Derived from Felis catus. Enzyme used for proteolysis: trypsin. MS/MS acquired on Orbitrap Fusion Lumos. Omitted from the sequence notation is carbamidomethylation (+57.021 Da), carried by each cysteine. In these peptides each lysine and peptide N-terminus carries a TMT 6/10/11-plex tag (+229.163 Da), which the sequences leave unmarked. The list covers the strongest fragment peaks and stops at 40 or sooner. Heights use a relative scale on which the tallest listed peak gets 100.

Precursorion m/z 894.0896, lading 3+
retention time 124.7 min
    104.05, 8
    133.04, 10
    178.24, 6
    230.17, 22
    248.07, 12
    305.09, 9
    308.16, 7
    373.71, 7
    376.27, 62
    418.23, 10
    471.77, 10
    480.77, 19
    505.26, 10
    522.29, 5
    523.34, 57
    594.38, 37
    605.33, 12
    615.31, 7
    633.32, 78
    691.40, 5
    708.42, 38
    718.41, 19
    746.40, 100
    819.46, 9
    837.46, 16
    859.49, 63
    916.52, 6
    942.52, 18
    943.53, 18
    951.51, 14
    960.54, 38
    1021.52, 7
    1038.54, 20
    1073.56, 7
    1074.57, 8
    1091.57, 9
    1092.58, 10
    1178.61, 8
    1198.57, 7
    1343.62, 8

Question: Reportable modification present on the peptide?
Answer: No, there is none to report.

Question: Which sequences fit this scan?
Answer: GMSQLITMSCGSCSNENAFK - confident

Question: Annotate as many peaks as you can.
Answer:
mz,ion
376.27,y1 +K
523.34,y2 +F
594.38,y3 +A
708.42,y4 +N
837.46,y5 +E
951.51,y6 +N
1038.54,y7 +S
1198.57,y8 +C
418.23,b2 +GM
505.26,b3 +S
633.32,b4 +Q
746.40,b5 +L
859.49,b6 +I
960.54,b7 +T
1091.57,b8 +M
1178.61,b9 +S
691.40,y4-17
819.46,y5-18
1021.52,y7-17
615.31,b4-18
942.52,b7-18
1073.56,b8-18
605.33,a4
718.41,a5
248.07,internal-SC
305.09,internal-SCG
104.05,imm M
133.04,imm C(cam)
230.17,cleaved tag
943.53,b7-18+i
1074.57,b8-18+i
1092.58,b8+i

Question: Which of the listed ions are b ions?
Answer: b2, b3, b4, b5, b6, b7, b8 and b9.